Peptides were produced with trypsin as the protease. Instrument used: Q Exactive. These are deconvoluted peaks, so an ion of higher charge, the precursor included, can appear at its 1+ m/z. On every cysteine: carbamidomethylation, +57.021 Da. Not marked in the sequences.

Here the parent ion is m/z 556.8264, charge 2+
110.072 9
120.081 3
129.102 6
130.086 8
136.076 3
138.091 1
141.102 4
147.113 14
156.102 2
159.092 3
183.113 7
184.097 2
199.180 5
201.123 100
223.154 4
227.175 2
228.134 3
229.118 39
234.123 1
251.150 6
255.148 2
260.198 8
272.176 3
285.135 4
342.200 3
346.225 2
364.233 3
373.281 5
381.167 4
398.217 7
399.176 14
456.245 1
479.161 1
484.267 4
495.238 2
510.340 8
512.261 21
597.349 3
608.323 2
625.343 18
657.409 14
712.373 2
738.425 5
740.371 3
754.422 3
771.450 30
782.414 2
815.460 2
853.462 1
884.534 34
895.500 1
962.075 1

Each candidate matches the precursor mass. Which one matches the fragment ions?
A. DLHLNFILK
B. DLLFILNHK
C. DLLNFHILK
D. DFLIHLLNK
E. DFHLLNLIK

(C)

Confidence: 99%
Peaks accounted for: 110.072 -> imm. H, 120.081 -> imm. F, 129.102 -> y1-H2O, 130.086 -> y1-NH3, 147.113 -> y1, 199.180 -> internal LL-CO, 201.123 -> a2, 223.154 -> internal HI-CO, 227.175 -> internal LL, 228.134 -> internal LN, 229.118 -> b2, 251.150 -> internal HI, 260.198 -> y2, 285.135 -> internal FH, 342.200 -> b3, 364.233 -> internal HIL, 373.281 -> y3, 398.217 -> internal FHI, 399.176 -> internal NFH, 456.245 -> b4, 510.340 -> y4, 512.261 -> internal LNFH, 657.409 -> y5, 712.373 -> a6, 740.371 -> b6, 754.422 -> y6-NH3, 771.450 -> y6, 853.462 -> b7, 884.534 -> y7